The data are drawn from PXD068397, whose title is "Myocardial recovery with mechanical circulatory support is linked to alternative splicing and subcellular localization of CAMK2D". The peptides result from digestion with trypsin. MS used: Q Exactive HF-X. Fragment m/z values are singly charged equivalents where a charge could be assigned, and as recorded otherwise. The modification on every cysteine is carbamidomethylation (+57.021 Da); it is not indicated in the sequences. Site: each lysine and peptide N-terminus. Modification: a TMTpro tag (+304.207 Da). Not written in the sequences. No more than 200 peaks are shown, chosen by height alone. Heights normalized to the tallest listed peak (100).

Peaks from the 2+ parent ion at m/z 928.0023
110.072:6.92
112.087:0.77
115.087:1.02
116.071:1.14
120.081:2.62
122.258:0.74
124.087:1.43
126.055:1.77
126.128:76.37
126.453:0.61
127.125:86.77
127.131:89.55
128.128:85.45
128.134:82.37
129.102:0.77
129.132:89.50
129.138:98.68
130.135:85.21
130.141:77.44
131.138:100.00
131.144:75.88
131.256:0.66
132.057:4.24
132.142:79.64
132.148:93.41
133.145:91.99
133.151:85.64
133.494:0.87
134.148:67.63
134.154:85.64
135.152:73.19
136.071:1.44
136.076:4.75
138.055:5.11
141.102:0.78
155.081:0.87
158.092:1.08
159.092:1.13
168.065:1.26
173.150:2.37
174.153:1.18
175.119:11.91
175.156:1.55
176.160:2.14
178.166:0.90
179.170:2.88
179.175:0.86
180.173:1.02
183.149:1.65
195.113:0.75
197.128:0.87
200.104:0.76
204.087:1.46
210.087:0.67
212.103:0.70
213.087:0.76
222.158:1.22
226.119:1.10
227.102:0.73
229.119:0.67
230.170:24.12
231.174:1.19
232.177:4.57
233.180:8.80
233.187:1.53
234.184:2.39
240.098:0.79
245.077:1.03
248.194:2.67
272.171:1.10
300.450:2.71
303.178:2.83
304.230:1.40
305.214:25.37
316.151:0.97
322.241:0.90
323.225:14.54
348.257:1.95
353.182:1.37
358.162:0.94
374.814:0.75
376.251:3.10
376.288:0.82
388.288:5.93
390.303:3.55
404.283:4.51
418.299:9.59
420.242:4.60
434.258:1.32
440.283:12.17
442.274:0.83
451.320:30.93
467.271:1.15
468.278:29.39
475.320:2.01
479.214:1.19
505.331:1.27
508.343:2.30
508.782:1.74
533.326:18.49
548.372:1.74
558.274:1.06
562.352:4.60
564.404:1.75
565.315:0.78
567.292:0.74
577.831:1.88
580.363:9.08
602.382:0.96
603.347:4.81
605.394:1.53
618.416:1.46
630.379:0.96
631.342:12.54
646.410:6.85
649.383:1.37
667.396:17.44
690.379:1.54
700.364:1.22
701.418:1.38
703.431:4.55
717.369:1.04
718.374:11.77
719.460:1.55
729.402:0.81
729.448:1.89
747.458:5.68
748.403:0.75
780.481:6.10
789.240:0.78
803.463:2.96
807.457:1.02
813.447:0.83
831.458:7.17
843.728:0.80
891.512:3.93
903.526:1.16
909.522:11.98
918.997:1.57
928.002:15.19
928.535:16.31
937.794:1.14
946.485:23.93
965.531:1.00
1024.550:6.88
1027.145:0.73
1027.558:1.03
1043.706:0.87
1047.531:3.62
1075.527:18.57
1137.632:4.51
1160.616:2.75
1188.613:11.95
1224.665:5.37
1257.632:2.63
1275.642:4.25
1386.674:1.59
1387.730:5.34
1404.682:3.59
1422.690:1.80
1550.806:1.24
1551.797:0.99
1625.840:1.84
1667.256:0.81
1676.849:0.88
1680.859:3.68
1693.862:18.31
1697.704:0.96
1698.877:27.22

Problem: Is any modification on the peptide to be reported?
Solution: None.

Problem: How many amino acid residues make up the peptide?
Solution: Peptide length = 10 residues.

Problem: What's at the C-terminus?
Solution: The residue is lysine (K).

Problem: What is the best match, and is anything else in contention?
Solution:
  YYSLDELSEK (confidence 0.99)

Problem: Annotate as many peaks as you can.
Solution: 126.128 reporter; 127.125 reporter; 127.131 reporter; 128.128 reporter; 128.134 reporter; 129.132 reporter; 129.138 reporter; 130.135 reporter; 130.141 reporter; 131.138 reporter; 131.144 reporter; 132.142 reporter; 132.148 reporter; 133.145 reporter; 133.151 reporter; 134.148 reporter; 134.154 reporter; 135.152 reporter; 136.076 imm Y; 229.119 internal LD; 245.077 internal DE; 305.214 cleaved tag; 316.151 internal SLD; 358.162 internal LDE; 440.283 a1; 451.320 y1; 468.278 b1; 479.214 internal YSLD; 562.352 y2-H2O; 580.363 y2; 603.347 a2; 631.342 b2; 649.383 y3-H2O; 667.396 y3; 690.379 a3; 700.364 b3-H2O; 718.374 b3; 780.481 y4; 803.463 a4; 813.447 b4-H2O; 831.458 b4; 891.512 y5-H2O; 909.522 y5; 918.997 prec-H2O++; 928.002 prec++; 946.485 b5; 1024.550 y6; 1047.531 a6; 1075.527 b6; 1137.632 y7; 1160.616 a7; 1188.613 b7; 1224.665 y8; 1257.632 b8-H2O; 1275.642 b8; 1386.674 b9-H2O; 1387.730 y9; 1404.682 b9

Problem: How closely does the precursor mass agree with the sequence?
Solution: Against the calculated m/z of 928.0027, the error is -0.4 ppm.

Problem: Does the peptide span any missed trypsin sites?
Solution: No site was missed.